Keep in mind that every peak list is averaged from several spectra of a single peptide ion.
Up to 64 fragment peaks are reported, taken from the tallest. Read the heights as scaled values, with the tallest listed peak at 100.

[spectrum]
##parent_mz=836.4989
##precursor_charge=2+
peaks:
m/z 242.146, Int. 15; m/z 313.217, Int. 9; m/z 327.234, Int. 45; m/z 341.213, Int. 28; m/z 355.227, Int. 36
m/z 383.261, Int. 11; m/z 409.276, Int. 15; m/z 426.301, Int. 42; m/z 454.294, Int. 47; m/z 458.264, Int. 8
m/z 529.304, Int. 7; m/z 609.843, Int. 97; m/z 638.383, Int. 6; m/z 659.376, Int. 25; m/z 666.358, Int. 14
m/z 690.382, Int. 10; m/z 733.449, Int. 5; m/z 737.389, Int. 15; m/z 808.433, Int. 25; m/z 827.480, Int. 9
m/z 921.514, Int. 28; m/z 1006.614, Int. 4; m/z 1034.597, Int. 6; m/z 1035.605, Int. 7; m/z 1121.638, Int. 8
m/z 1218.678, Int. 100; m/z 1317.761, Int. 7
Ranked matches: {"LAGLVPSILAAHASVPR": "99%"}
Modifications: none | Theoretical neutral mass: 1670.9832 Da | Matched intensity: 93% | Bonds covered: 11 of 16 | Residues the ladder does not order: L1-G3, S14-R17
Annotation: b3 = 242.146 | a4 = 327.234 | internal AGLV = 341.213 | b4 = 355.227 | a5 = 426.301 | b5 = 454.294 | y4 = 458.264 | y5 = 529.304 | y12^2 = 609.843 | b7 = 638.383 | y13^2 = 659.376 | y6 = 666.358 | b8-H2O = 733.449 | y7 = 737.389 | y8 = 808.433 | p-H2O^2 = 827.480 | y9 = 921.514 | b11 = 1006.614 | y10 = 1034.597 | y10 13C = 1035.605 | y11 = 1121.638 | y12 = 1218.678 | y13 = 1317.761

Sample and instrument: Sample source (organism): Zea mays. Fragmentation used: CID.